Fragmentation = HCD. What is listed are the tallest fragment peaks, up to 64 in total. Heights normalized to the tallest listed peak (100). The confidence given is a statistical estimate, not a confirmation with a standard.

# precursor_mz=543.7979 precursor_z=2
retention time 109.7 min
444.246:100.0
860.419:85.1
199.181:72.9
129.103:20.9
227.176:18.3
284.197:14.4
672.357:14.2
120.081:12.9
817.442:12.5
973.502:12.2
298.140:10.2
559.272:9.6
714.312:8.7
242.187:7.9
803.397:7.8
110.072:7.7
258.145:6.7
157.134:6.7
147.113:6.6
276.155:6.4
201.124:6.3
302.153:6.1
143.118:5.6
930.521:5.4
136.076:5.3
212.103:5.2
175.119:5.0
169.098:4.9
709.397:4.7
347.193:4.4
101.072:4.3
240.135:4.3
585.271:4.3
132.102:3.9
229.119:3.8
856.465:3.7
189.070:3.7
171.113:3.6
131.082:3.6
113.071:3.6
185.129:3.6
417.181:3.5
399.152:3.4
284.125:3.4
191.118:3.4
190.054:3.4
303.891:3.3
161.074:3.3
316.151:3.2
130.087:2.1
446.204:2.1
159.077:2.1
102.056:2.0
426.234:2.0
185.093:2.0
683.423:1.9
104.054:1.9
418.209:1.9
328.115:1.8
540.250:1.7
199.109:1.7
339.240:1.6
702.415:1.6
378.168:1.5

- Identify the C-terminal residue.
  K (lysine).

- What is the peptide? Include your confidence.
  LLGMLDPAEK
Match confidence: secure

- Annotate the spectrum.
  147.113 [y1], 276.155 [y2], 347.193 [y3], 444.246 [y4], 559.272 [y5], 672.357 [y6], 803.397 [y7], 860.419 [y8], 973.502 [y9], 227.176 [b2], 284.197 [b3], 129.103 [y1-18], 130.087 [y1-17], 258.145 [y2-18], 426.234 [y4-18], 199.181 [a2], 143.118 [internal-LG-28], 161.074 [internal-GM-28], 169.098 [internal-PA], 171.113 [internal-LG], 189.070 [internal-GM], 201.124 [internal-LD-28], 229.119 [internal-LD], 284.125 [internal-DPA], 298.140 [internal-PAE], 302.153 [internal-LGM], 417.181 [internal-GMLD], 102.056 [immonium E], 104.054 [immonium M]

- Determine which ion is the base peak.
  You are looking at y4 at m/z 444.246, which corresponds to the last 4 residues (PAEK), charge 1+.

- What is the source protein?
  Peroxiredoxin-6 (PRDX6, P30041), residues 113 to 122.

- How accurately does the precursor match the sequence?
  Calculation gives m/z 543.7968, hence an error of +2.0 ppm.

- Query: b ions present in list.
  b2 and b3.